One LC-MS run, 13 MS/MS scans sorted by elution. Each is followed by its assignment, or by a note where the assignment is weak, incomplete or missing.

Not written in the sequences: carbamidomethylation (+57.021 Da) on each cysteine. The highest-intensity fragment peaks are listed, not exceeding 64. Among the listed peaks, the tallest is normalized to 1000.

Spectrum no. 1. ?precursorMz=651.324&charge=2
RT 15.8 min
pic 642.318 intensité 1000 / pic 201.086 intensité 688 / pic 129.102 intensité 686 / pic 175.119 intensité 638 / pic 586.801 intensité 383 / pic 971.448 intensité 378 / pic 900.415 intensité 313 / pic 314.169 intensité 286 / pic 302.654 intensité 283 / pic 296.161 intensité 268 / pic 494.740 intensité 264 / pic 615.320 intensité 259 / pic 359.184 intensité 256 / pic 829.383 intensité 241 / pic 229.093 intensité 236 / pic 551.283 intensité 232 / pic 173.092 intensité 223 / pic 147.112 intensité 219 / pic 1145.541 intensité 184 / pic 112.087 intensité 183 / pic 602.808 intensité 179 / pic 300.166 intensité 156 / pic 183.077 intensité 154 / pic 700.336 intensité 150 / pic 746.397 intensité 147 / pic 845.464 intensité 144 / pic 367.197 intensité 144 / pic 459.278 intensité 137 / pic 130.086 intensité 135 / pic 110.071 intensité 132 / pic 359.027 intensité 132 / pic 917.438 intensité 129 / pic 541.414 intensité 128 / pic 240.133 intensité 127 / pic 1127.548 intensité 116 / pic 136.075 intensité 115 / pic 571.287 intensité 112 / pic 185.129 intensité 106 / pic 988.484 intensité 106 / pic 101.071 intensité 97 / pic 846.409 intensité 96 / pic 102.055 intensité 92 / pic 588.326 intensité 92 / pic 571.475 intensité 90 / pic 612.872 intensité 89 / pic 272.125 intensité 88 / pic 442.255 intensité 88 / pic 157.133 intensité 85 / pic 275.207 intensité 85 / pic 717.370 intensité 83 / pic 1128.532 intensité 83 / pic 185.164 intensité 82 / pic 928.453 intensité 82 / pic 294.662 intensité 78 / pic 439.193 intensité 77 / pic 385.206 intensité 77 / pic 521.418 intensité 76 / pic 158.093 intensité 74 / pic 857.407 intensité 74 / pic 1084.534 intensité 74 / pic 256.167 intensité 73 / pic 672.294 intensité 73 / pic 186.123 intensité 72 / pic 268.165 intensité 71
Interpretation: unassigned
Observed mass: 1300.633 Da

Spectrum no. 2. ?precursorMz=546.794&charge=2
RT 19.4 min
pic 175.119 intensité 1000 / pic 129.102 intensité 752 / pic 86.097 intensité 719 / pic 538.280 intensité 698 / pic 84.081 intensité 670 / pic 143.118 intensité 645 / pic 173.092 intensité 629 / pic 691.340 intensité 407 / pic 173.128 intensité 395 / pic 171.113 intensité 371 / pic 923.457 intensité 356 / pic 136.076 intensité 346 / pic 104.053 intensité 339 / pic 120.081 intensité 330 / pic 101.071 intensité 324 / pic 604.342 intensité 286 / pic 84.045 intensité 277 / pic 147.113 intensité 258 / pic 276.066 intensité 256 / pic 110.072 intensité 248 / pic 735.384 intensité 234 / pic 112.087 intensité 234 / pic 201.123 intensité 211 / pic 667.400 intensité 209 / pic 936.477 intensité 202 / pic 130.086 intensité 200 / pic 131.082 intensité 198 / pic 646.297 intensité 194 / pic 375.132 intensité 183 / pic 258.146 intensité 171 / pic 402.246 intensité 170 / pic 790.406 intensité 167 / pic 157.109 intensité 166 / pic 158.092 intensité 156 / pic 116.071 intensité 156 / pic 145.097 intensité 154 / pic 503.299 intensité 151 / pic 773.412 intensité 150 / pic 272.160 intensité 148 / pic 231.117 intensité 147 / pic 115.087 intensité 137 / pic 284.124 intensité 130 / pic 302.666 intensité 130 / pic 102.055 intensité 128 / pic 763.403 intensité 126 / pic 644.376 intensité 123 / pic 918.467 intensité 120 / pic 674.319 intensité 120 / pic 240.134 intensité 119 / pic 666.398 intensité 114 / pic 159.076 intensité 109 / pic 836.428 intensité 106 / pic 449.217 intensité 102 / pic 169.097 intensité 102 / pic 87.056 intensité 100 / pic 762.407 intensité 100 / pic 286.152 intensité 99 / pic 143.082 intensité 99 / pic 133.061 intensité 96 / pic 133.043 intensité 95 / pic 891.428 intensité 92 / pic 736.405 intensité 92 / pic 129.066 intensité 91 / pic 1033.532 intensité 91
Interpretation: SAAAFAATVGAR (20%); else RPNEHRQR (15%)
More than one sequence is compatible with the scan.
Observed mass: 1091.573 Da
Peak annotations for the first candidate: 175.119 y1+, 538.280 p-NH3++, 691.340 b8+, 120.081 immonium F, 112.087 immonium R-NH3, 131.082 a2+, 258.146 int(TVG), 402.246 y4+, 790.406 b9+, 157.109 y1-H2O+, 158.092 y1-NH3+, 272.160 int(ATV), 918.467 b11+, 240.134 int(TVG-H2O), 159.076 b2+, 286.152 y3-NH3+

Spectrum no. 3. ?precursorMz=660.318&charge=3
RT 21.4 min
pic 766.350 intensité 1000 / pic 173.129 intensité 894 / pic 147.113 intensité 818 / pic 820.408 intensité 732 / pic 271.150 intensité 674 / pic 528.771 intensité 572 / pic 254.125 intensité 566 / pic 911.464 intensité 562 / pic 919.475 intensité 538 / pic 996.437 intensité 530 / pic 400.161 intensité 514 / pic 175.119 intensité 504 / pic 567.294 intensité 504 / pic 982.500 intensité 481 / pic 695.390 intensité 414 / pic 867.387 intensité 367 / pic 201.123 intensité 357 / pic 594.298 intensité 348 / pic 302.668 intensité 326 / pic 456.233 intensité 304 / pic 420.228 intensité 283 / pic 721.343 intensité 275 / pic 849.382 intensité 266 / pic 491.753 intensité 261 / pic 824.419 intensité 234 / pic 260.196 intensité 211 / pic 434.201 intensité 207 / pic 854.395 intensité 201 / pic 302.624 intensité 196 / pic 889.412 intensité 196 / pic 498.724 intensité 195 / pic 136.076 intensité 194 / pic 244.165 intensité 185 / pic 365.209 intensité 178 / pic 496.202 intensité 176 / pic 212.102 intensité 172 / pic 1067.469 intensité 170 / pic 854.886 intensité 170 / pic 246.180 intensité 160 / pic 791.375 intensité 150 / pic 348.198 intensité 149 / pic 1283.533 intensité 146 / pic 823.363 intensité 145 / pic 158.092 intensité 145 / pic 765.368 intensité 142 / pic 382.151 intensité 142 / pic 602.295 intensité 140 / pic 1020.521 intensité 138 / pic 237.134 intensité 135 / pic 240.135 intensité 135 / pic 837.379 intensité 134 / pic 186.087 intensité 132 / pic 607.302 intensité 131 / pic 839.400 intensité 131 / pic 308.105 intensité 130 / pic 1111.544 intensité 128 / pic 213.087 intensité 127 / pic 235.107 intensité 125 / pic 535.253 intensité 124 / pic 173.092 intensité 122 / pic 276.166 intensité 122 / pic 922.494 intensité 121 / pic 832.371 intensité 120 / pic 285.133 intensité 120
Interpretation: none found
Observed mass: 1977.932 Da

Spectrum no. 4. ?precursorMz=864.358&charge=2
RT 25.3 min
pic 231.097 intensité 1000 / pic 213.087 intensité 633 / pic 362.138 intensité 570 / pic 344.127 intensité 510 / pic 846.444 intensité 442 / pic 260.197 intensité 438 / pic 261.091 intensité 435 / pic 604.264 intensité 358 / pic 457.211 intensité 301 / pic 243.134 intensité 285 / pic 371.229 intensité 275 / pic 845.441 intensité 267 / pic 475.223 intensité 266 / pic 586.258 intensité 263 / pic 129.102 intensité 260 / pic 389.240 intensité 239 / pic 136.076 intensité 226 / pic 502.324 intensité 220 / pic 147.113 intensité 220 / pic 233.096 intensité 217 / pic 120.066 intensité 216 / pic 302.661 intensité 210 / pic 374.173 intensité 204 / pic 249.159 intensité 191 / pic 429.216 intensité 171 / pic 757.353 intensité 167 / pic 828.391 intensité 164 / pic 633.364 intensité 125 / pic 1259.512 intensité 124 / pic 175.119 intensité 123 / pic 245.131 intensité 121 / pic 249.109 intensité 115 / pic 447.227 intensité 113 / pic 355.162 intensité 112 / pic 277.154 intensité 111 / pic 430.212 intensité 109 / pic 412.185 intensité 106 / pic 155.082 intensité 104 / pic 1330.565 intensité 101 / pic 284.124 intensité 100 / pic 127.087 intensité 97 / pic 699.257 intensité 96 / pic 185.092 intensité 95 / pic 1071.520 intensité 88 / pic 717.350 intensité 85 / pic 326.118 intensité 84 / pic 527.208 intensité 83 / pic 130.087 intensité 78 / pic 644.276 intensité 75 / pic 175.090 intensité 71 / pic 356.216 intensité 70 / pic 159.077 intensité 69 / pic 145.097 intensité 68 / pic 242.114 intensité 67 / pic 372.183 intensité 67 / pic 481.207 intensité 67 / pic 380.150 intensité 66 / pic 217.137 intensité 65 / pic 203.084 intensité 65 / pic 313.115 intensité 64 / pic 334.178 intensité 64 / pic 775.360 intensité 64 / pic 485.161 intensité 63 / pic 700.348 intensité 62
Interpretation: IYGTGPGEAGDGDSAMET (90%)
Matched intensity: 30%
Source protein: Pre-mRNA-processing factor 19 (EmuJ_000116200, A0A087VYX4)
Organism: Echinococcus multilocularis
Observed mass: 1726.701 Da
Order not fixed by the main ion series: I1-Y2, T4-E8, A9-A15
Peak annotations: 231.097 y2-H2O+, 362.138 y3-H2O+, 136.076 immonium Y, 120.066 y1+, 249.159 a2+, 757.353 b8-H2O+, 828.391 b9-H2O+, 1259.512 b14-H2O+, 249.109 y2+, 355.162 int(PGEA), 277.154 b2+, 412.185 int(PGEAG), 1330.565 b15-H2O+, 284.124 int(PGE), 527.208 int(PGEAGD), 380.150 y3+, 334.178 b3+, 775.360 b8+

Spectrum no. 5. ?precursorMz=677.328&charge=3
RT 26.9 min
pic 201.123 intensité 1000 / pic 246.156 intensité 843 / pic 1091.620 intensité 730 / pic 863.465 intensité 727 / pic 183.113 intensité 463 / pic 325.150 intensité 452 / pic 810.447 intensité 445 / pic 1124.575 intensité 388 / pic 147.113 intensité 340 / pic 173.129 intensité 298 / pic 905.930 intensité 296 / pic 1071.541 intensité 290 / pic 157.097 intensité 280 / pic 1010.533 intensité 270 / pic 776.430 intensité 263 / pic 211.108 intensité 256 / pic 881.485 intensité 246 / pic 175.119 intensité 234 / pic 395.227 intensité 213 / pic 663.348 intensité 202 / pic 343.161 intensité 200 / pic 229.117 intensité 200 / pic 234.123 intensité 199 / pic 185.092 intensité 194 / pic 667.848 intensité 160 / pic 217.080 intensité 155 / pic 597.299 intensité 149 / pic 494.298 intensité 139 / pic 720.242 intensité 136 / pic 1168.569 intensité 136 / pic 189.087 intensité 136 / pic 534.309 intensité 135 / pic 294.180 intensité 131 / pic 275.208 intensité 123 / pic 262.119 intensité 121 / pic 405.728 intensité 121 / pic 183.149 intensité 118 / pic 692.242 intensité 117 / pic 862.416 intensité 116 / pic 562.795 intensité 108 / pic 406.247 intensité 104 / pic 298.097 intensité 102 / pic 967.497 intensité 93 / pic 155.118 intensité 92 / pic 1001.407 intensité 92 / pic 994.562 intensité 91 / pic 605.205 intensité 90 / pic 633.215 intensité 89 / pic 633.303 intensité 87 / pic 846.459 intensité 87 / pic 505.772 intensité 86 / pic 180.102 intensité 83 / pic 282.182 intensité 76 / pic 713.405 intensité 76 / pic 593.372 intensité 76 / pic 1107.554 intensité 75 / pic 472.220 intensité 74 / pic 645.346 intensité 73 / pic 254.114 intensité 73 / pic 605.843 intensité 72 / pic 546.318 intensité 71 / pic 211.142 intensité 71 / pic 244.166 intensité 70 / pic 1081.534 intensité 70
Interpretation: unidentified
Observed mass: 2028.962 Da

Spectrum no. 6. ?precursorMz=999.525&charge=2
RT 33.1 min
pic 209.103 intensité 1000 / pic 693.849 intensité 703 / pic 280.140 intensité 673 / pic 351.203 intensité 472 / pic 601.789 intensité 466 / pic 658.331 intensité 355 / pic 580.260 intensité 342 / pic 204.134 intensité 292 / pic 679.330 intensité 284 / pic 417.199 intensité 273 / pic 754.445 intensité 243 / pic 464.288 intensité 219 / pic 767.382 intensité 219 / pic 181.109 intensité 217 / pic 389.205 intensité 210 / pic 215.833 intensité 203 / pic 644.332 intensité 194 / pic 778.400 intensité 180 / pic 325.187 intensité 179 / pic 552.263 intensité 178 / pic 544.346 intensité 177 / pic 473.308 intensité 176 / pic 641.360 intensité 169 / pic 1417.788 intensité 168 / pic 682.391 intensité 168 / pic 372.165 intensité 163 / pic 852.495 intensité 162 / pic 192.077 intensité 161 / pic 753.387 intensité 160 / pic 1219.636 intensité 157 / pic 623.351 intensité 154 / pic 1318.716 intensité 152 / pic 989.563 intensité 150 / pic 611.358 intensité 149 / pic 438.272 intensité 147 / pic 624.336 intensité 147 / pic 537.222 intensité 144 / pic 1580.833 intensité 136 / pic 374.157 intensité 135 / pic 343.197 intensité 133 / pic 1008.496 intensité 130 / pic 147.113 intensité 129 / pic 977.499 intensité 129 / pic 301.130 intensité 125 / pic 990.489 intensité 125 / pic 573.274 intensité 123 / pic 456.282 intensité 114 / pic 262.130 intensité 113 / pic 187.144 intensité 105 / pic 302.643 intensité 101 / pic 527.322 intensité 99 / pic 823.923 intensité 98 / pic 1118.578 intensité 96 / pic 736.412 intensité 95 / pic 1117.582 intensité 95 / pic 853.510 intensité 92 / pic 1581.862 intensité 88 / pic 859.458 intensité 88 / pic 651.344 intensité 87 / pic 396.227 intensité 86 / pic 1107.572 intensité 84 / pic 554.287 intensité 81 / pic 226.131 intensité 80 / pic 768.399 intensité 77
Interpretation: no confident match
Observed mass: 1997.035 Da

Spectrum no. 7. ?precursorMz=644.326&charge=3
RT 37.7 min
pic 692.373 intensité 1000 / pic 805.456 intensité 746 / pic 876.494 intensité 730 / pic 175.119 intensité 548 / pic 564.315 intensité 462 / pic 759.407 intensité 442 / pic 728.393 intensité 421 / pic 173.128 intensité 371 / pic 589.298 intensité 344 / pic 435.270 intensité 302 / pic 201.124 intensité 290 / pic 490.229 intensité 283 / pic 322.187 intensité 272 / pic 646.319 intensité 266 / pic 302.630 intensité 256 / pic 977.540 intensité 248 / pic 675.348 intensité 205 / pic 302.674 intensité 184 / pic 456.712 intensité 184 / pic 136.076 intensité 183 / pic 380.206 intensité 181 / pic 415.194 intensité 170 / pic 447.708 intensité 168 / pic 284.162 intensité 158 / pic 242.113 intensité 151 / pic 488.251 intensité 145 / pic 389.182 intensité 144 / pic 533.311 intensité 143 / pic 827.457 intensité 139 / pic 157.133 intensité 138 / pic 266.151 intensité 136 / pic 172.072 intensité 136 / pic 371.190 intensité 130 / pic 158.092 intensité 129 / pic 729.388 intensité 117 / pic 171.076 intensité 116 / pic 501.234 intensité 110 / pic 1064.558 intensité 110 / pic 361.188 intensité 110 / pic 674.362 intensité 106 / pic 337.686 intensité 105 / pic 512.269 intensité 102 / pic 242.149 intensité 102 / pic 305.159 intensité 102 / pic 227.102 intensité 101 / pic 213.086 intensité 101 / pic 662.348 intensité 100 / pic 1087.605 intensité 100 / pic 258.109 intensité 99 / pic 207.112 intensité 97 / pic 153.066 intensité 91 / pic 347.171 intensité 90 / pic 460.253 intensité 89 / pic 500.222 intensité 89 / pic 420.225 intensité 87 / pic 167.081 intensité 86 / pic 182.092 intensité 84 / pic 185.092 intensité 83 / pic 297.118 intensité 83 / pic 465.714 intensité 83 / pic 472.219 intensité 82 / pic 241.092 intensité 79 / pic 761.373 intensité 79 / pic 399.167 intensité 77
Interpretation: no reliable match
Observed mass: 1929.956 Da

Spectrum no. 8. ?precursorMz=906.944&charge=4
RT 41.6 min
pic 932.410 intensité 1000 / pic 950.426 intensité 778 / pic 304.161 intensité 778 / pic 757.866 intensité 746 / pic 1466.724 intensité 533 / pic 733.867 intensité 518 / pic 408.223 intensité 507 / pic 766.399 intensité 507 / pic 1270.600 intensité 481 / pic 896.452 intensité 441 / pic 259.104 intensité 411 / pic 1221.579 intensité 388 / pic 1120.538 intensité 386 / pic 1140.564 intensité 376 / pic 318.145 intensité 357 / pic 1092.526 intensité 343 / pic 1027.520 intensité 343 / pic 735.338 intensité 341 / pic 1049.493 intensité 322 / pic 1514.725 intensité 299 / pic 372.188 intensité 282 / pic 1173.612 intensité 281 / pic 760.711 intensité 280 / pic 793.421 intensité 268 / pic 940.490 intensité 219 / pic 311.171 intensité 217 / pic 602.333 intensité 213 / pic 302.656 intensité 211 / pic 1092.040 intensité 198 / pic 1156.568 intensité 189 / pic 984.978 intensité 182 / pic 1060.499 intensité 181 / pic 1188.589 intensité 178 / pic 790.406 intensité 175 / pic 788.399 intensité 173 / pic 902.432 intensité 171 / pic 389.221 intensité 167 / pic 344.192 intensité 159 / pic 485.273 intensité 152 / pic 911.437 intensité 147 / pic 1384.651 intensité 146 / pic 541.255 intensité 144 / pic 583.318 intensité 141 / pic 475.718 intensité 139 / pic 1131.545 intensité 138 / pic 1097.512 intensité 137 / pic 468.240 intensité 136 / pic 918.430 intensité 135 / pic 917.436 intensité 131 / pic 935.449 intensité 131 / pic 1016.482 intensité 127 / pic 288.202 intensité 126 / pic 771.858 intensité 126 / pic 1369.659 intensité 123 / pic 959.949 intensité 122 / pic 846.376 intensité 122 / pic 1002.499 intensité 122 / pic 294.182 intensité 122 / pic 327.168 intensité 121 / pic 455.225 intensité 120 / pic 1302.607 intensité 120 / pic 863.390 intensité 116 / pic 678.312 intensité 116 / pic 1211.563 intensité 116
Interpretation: no confident match
Observed mass: 3623.747 Da
A peptide near this m/z would explain some peaks: AYLPVNESFGFTAELR (2+, m/z 907.46): 288.202 y2+, 793.421 y7+, 940.490 y8+, 1027.520 y9+, 1156.568 y10+, 1270.600 y11+, 1466.724 y13+

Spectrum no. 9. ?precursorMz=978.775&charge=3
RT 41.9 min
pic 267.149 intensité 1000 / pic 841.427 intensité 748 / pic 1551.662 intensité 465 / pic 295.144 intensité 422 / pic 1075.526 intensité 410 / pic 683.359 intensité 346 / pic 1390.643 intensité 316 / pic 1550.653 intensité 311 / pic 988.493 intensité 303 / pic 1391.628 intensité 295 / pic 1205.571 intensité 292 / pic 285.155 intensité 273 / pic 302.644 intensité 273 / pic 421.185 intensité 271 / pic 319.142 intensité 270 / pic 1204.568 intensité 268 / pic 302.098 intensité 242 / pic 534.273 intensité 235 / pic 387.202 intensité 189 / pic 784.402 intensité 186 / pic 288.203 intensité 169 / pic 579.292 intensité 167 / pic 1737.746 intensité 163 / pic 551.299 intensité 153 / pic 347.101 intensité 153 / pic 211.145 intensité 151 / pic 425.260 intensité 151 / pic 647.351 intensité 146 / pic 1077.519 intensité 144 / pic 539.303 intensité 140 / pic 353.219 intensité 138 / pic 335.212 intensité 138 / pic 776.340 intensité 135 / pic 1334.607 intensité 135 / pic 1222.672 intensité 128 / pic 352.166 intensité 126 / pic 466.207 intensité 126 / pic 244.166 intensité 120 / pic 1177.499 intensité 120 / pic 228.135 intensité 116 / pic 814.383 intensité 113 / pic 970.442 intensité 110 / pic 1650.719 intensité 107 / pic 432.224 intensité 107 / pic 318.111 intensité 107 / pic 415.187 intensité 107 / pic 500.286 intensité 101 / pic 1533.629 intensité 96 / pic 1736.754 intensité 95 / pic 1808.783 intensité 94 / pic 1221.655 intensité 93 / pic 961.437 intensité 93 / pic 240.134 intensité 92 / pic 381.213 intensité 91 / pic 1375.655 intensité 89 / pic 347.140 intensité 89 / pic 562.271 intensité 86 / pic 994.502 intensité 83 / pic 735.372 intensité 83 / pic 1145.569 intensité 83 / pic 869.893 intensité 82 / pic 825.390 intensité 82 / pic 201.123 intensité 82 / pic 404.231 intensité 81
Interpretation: unidentified
Observed mass: 2933.303 Da

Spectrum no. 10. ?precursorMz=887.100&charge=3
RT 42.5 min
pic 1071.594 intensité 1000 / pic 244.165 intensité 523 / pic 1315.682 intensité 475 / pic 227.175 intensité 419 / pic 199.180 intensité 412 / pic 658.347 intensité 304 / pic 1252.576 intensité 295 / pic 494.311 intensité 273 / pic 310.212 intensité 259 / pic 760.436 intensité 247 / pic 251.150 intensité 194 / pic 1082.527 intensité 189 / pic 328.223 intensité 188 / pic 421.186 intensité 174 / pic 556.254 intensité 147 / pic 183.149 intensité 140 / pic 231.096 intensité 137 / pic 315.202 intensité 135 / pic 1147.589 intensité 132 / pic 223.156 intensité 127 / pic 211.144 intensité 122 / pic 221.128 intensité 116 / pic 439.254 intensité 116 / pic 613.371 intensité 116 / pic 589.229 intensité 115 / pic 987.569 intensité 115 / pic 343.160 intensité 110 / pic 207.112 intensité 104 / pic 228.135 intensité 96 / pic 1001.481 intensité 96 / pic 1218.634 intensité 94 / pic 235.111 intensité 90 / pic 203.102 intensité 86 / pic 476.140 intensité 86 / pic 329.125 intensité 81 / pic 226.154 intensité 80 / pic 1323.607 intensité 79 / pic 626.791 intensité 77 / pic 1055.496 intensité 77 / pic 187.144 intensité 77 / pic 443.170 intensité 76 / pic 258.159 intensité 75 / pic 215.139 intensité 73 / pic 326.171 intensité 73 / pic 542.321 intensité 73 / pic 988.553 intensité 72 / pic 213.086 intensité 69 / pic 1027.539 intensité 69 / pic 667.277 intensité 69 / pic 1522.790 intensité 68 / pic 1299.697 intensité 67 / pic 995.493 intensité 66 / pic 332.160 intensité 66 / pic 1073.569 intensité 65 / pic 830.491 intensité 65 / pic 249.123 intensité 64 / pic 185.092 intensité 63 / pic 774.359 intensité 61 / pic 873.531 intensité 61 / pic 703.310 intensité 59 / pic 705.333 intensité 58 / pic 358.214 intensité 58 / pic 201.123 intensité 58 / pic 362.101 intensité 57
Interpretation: none found
Observed mass: 2658.278 Da

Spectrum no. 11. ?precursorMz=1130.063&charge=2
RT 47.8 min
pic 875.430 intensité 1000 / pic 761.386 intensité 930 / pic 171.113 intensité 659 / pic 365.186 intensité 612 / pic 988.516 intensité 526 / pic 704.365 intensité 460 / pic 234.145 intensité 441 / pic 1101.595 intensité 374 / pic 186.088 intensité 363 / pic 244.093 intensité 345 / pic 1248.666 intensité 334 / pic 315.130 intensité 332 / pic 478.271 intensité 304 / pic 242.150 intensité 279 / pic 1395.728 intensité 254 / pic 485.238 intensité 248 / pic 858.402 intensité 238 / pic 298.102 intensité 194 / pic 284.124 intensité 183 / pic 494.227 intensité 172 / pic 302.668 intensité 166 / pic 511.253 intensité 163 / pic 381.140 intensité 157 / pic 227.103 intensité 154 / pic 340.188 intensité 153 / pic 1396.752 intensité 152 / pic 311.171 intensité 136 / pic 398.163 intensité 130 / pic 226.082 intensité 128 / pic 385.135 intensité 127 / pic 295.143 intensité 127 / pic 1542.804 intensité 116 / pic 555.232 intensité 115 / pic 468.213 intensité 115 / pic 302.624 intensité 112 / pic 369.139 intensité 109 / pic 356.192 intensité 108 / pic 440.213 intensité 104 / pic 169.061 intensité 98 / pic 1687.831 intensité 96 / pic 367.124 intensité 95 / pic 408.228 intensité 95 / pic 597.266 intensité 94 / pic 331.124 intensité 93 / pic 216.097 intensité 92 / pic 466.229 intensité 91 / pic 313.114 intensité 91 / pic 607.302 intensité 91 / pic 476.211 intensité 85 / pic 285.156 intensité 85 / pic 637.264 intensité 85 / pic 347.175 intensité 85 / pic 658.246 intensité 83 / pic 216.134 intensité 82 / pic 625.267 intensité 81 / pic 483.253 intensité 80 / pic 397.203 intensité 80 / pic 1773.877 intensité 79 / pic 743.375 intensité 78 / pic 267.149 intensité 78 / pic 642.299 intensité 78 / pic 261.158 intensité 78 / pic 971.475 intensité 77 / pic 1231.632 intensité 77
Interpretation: unknown
Observed mass: 2258.111 Da
A peptide near this m/z would explain some peaks: AVANESGSFFFLINGPEIMSK (2+, m/z 1129.56): 171.113 b2+, 234.145 y2+, 242.150 b3+, 356.192 b4+, 365.186 y3+, 478.271 y4+, 485.238 b5+, 704.365 y6+, 761.386 y7+, 875.430 y8+, 988.516 y9+, 1101.595 y10+, 1248.666 y11+, 1395.728 y12+, 1542.804 y13+, 1773.877 y16+

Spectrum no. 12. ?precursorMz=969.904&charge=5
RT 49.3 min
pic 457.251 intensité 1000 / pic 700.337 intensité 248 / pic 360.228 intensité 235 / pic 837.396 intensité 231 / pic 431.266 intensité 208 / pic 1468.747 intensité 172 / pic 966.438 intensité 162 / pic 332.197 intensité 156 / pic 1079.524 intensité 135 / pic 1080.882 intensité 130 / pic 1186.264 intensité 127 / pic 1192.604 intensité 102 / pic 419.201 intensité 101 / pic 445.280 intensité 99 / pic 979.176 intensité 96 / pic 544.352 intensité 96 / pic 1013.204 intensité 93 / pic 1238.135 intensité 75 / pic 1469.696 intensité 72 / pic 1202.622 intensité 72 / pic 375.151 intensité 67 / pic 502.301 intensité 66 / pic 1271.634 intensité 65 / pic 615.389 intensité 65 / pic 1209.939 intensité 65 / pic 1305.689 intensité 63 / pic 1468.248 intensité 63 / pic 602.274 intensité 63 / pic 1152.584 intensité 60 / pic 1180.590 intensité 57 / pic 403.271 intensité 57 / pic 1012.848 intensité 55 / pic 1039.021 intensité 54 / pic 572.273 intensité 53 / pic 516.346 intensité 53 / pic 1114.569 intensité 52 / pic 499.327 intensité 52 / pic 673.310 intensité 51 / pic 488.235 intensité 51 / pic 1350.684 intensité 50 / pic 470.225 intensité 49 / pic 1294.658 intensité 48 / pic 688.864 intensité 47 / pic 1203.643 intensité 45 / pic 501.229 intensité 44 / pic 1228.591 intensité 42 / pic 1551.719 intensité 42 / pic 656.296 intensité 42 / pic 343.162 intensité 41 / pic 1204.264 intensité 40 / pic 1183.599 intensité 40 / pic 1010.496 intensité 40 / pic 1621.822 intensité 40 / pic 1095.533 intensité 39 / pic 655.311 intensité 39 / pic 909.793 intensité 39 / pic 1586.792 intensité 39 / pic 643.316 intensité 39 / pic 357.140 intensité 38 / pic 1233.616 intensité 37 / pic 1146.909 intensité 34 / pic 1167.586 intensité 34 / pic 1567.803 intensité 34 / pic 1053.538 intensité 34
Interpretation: unknown
Observed mass: 4844.484 Da

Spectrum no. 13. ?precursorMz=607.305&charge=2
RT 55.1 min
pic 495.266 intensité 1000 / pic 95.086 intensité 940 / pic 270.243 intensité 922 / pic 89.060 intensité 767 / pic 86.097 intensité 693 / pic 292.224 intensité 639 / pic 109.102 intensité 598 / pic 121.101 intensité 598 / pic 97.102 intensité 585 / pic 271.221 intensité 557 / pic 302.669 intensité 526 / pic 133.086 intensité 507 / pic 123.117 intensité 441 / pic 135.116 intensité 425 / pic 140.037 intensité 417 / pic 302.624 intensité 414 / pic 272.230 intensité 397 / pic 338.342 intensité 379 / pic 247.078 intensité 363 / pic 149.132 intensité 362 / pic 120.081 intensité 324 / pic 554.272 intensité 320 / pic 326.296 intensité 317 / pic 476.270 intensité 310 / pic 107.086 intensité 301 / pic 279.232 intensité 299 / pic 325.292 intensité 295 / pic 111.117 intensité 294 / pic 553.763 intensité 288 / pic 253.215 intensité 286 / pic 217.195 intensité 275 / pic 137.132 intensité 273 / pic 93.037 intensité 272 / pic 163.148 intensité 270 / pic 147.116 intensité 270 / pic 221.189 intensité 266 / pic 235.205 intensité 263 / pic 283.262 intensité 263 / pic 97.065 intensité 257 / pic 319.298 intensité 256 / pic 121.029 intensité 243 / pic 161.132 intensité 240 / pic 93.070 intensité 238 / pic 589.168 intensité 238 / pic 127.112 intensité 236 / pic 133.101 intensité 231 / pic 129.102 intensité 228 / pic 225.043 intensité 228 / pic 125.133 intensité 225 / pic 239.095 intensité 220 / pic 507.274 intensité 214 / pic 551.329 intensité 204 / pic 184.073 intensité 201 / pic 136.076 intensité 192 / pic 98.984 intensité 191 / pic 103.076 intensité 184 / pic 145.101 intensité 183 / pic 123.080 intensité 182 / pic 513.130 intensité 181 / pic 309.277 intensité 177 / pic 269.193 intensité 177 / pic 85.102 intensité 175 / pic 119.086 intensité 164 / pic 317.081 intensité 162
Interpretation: no peptide assigned
Observed mass: 1212.595 Da

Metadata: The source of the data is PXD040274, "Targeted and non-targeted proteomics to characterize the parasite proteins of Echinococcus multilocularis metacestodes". This one is from Echinococcus multilocularis. For digestion, trypsin was used. MS/MS fragmentation: HCD.